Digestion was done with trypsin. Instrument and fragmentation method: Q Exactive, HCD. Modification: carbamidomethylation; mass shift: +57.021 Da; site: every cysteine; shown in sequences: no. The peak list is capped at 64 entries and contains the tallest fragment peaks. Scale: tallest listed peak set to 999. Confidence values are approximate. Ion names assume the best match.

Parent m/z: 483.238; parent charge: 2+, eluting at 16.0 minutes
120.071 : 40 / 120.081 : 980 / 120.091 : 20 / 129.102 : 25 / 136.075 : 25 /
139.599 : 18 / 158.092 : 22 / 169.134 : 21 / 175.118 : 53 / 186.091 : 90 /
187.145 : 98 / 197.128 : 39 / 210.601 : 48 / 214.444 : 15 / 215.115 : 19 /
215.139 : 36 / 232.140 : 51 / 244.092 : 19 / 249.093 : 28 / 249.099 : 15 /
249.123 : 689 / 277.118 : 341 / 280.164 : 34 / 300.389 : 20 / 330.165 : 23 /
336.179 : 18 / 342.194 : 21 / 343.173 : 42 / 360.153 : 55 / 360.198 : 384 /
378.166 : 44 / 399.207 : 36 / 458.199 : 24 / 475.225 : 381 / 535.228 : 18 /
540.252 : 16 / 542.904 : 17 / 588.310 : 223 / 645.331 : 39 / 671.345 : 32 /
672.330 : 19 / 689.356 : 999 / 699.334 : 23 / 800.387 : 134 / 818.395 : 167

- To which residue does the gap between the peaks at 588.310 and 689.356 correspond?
  The gap equals 101.046 and corresponds to threonine (T), which has a residue mass of 101.048.

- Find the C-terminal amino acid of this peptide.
  That is arginine (R).

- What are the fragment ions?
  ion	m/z
y1	175.118
y2	232.140
y3	360.198
y4	475.225
y5	588.310
y6	689.356
y7	818.395
b2	277.118
b3	378.166
y1-NH3	158.092
y2-NH3	215.115
y3-NH3	343.173
y4-NH3	458.199
y6-H2O	671.345
y6-NH3	672.330
y6-H2O++	336.179
y7-H2O	800.387
b3-H2O	360.153
a2	249.123
internal TI-CO	187.145
internal TI-H2O	197.128
internal TI	215.139
internal DQ	244.092
internal TID	330.165
imm. F	120.081

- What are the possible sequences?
  #1 FETIDQGR, probability 99%

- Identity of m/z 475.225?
  The annotation at m/z 475.225 is y4, which stands for the last 4 residues (DQGR), charge 1+.

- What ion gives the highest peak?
  The ion at m/z 689.356 is y6, corresponding to the last 6 residues (TIDQGR), charge 1+.